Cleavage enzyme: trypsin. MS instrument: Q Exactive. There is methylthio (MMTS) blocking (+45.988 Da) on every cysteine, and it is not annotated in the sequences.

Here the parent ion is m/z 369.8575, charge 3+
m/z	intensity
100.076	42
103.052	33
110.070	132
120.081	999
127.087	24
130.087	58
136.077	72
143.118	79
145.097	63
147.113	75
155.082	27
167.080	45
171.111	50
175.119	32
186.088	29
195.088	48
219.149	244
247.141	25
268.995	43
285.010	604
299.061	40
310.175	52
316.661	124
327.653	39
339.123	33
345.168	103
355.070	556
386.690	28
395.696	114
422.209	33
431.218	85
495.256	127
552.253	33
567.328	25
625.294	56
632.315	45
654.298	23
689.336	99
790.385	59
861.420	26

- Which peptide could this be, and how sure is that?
  FVATGHGQYK
Conf.: 0.99

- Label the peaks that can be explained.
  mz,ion
120.08,Imm-F
219.15,a2
110.07,Imm-H
495.26,y4
316.66,y5²⁺
395.70,y7²⁺
345.17,y6²⁺
689.34,y6
431.22,y8²⁺
143.12,VA-CO internal
147.11,y1
136.08,Imm-Y
790.39,y7
130.09,y1-NH3
310.18,y2
171.11,VA internal
195.09,GH internal
632.32,y5
422.21,y8-H2O²⁺
186.09,GQ internal
386.69,y7-H2O²⁺
861.42,y8
247.14,b2

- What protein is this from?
  Lymphocyte-specific protein 1 pseudo 1 (LSP1P1, A0A8V1A0S3), residues 428 to 437.

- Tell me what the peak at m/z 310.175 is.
  Peak m/z 310.175 -> y2: the last 2 residues (YK), charge 1+.

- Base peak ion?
  Ion Imm-F is the peak at m/z 120.081: the immonium ion of phenylalanine.